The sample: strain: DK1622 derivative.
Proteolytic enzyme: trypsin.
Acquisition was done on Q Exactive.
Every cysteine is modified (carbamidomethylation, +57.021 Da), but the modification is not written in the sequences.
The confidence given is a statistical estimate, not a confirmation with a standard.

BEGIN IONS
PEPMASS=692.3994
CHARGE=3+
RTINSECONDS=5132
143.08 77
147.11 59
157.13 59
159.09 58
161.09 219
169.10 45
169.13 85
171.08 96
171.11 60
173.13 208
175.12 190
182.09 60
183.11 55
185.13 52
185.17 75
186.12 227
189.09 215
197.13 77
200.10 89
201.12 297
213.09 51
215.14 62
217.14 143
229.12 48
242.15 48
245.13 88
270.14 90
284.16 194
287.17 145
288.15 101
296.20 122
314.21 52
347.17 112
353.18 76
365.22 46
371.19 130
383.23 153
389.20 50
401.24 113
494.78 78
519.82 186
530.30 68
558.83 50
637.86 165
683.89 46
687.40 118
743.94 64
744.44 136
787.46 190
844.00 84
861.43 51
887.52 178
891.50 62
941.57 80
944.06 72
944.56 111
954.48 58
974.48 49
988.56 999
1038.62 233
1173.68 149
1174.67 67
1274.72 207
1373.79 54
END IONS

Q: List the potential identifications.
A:
1. TSLSLSLVTGKPFTIQNIR (near certain, 99%)

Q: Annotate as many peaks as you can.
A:
m/z 161.09: a(2)
m/z 171.08: b(2)-H2O
m/z 173.13: SL-CO internal
m/z 175.12: y(1)
m/z 183.11: SL-H2O internal
m/z 186.12: GK internal
m/z 189.09: b(2)
m/z 197.13: TI-H2O internal
m/z 201.12: SL internal
m/z 215.14: TI internal
m/z 217.14: PF-CO internal
m/z 242.15: IQ internal
m/z 245.13: PF internal
m/z 270.14: SLS-H2O internal
m/z 284.16: b(3)-H2O
m/z 287.17: TGK internal
m/z 288.15: SLS internal
m/z 296.20: LSL-H2O internal
m/z 314.21: LSL internal
m/z 371.19: b(4)-H2O
m/z 389.20: b(4)
m/z 401.24: SLSL internal
m/z 494.78: y(8)++
m/z 530.30: y(4)
m/z 558.83: y(9)++
m/z 637.86: y(11)++
m/z 687.40: y(12)++
m/z 743.94: y(13)++
m/z 744.44: y(6)
m/z 787.46: y(14)++
m/z 844.00: y(15)++
m/z 887.52: y(16)++
m/z 891.50: y(7)
m/z 944.06: y(17)++
m/z 944.56: y(17)++ isotope
m/z 988.56: y(8)
m/z 1173.68: y(10)
m/z 1274.72: y(11)
m/z 1373.79: y(12)

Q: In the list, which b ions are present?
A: b2 and b4.